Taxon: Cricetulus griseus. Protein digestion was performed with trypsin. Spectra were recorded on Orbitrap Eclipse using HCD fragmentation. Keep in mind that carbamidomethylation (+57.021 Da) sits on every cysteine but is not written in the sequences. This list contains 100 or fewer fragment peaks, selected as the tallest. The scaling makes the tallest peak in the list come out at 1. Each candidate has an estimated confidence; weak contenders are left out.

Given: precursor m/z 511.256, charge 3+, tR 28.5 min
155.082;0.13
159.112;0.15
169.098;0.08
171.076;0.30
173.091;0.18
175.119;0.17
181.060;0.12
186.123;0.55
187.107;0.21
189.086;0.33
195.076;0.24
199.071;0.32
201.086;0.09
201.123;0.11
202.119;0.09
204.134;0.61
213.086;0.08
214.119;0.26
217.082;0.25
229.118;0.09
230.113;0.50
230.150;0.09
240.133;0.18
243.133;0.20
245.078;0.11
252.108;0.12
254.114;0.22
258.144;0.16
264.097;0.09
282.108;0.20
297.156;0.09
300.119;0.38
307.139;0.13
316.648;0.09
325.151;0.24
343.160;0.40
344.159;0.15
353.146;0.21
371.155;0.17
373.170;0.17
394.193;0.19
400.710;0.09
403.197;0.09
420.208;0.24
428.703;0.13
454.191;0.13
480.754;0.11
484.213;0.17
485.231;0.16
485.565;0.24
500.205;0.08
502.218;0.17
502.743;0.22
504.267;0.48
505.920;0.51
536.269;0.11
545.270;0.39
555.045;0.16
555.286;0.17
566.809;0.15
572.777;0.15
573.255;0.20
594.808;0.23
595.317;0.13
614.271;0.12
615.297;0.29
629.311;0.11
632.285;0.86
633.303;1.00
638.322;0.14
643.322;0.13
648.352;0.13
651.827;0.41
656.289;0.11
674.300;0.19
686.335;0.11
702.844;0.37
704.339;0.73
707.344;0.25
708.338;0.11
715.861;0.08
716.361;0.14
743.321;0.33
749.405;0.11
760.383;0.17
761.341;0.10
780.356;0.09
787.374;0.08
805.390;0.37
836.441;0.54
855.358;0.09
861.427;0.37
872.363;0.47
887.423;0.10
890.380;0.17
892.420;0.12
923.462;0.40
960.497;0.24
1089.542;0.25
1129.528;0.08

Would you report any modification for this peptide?
The answer is no.

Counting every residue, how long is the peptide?
14 residues.

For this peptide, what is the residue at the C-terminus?
K, that is, lysine.

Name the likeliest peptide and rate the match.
{"TQNVEVTKPDTDGK": "very high"}

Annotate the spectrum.
186.123 (y2-H2O) | 187.107 (y2-NH3) | 202.119 (a2) | 204.134 (y2) | 213.086 (b2-NH3) | 230.113 (b2) | 316.648 (y6 2+) | 325.151 (int NVE-H2O) | 343.160 (int NVE) | 344.159 (b3) | 420.208 (y4) | 480.754 (y9 2+) | 536.269 (y10-H2O 2+) | 545.270 (y10 2+) | 594.808 (y11 2+) | 614.271 (y6-H2O) | 632.285 (y6) | 643.322 (y12-NH3 2+) | 651.827 (y12 2+) | 707.344 (y13-NH3 2+) | 715.861 (y13 2+) | 716.361 (y13 2+ 13C) | 760.383 (y7) | 861.427 (y8) | 960.497 (y9) | 1089.542 (y10)

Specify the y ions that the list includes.
y2, y4, y6, y7, y8, y9, y10, y11, y12 and y13.

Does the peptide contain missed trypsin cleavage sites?
The peptide contains none.

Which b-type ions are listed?
b2 and b3.

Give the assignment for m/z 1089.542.
Identity of m/z 1089.542: y10 - the last 10 residues (EVTKPDTDGK), charge 1+.